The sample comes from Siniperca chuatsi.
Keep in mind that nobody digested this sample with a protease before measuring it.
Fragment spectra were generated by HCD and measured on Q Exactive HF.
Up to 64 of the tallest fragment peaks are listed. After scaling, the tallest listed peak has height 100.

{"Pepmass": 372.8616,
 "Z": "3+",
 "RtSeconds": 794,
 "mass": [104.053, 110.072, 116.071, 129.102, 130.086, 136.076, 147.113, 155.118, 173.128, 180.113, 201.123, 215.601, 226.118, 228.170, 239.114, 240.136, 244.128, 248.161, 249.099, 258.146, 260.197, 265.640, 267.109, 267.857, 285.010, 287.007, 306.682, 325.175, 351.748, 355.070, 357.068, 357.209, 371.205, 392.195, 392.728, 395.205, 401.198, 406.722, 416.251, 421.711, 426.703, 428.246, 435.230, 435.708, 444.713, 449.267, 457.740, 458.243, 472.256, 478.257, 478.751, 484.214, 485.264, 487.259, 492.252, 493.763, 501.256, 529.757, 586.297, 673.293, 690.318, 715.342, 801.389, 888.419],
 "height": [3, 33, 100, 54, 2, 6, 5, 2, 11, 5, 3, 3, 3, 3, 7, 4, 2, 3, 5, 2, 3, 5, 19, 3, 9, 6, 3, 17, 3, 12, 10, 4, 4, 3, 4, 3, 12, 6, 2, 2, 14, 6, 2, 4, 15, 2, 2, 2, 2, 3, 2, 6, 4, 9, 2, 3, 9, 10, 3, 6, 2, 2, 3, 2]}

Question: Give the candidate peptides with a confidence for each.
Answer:
1) HEKYDKSLP [99%]

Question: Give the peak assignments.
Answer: 110.072 imm H; 116.071 y1; 136.076 imm Y; 173.128 SL-CO internal; 201.123 SL internal; 239.114 a2; 240.136 EK-H2O internal; 244.128 DK internal; 249.099 b2-H2O; 258.146 EK internal; 267.109 b2; 392.195 b6-H2O^2; 395.205 b3; 401.198 b6^2; 435.708 b7-H2O^2; 444.713 b7^2; 492.252 b8-H2O^2; 501.256 b8^2; 673.293 b5; 801.389 b6; 888.419 b7

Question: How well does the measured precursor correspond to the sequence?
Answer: Calc. m/z 372.8610, error +1.7 ppm.